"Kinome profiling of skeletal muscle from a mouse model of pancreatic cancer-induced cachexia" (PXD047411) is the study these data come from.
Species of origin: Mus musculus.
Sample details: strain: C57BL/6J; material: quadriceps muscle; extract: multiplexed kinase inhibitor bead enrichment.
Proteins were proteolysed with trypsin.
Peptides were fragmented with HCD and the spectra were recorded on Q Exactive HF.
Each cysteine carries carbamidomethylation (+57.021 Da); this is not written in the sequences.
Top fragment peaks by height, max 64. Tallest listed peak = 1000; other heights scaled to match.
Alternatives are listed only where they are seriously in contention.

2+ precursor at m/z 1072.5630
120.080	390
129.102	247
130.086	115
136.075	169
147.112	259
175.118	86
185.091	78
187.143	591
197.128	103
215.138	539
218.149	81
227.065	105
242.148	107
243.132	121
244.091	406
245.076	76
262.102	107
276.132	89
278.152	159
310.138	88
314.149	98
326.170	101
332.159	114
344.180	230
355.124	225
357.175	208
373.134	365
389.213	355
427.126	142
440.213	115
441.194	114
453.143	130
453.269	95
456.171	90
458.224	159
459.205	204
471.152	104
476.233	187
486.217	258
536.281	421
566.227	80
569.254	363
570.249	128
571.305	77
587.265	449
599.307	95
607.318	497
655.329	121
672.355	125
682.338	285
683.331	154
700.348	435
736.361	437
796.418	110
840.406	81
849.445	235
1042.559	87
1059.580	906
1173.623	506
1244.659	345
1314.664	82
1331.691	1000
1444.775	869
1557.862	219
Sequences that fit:
1) TLEDQIISANPLLEAFGNAK	0.99
PTMs: none | Chemical formula: C95H154N24O32 | Theoretical neutral mass: 2143.1161 Da | Mass error: -2.2 ppm | Share of listed intensity explained: 83% | Cleavages seen: 16 of 19 | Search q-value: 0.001
Fragment ions: {"immonium F": 120.080, "y1-H2O": 129.102, "y1-NH3": 130.086, "y1": 147.112, "a2": 187.143, "b2-H2O": 197.128, "b2": 215.138, "y2": 218.149, "int(ED-H2O)": 227.065, "int(QI)": 242.148, "int(LE)": 243.132, "int(DQ)": 244.091, "int(ED)": 245.076, "int(AFG)": 276.132, "b3-H2O": 326.170, "b3": 344.180, "int(EDQ-H2O)": 355.124, "int(DQI)": 357.175, "int(EDQ)": 373.134, "y4": 389.213, "b4-H2O": 441.194, "int(PLLE)": 453.269, "b4": 459.205, "int(LEDQ)": 486.217, "y5": 536.281, "b5-H2O": 569.254, "b5": 587.265, "y6": 607.318, "a6": 672.355, "b6-H2O": 682.338, "b6": 700.348, "y7": 736.361, "y8": 849.445, "y10-NH3": 1042.559, "y10": 1059.580, "y11": 1173.623, "y12": 1244.659, "y13-NH3": 1314.664, "y13": 1331.691, "y14": 1444.775, "y15": 1557.862}